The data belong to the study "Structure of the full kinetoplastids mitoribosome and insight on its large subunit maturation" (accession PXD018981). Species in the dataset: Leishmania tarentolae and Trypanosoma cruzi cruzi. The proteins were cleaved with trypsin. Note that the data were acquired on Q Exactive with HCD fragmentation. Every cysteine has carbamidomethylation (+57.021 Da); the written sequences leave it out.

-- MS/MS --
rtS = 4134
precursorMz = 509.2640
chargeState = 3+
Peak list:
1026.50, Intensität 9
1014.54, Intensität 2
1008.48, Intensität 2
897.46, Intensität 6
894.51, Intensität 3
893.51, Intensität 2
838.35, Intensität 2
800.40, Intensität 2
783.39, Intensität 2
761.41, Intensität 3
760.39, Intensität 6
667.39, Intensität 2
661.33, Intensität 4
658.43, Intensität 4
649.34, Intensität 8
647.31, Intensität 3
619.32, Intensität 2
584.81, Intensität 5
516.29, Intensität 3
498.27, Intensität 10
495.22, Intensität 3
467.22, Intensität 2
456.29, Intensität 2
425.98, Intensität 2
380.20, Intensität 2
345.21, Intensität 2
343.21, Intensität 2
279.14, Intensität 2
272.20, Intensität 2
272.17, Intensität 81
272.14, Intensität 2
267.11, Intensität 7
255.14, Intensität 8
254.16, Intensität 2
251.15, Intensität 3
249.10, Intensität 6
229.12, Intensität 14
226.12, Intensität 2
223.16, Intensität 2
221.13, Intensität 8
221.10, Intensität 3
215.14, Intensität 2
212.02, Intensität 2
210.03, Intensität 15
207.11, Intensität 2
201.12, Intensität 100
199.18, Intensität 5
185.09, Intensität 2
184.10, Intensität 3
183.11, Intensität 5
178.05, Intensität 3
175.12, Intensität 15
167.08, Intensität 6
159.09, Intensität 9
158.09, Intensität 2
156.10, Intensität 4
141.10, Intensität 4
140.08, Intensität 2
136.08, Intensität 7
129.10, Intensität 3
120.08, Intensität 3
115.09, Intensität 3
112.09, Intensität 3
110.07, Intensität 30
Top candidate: DIEHLTRYPEPR [99%]
Mods: none | Calculated monoisotopic mass: 1524.7685 Da | Explained intensity: 69% | Cleavages seen: 7 of 11 | Protein: Rhodanese domain-containing protein (LtaPh_3035700, A0A640KTV9) | Protein positions: 69-80 | Species: Leishmania tarentolae | Residues the ladder does not order: D1-I2, L5-R7, P9-E10
Peak identities:
mz,ion
110.07,H immonium
112.09,R-NH3 immonium
136.08,Y immonium
158.09,y1-NH3+
175.12,y1+
201.12,a2+
215.14,int LT
223.16,int HL-CO
229.12,b2+
249.10,int EH-H2O
251.15,int HL
254.16,y2-H2O+
255.14,y2-NH3+
267.11,int EH
272.17,y2+
380.20,int IEH
467.22,a4+
495.22,b4+
498.27,y4+
516.29,y8++
584.81,y9++
649.34,y10++
661.33,y5+
800.40,y6-NH3+
1014.54,y8-NH3+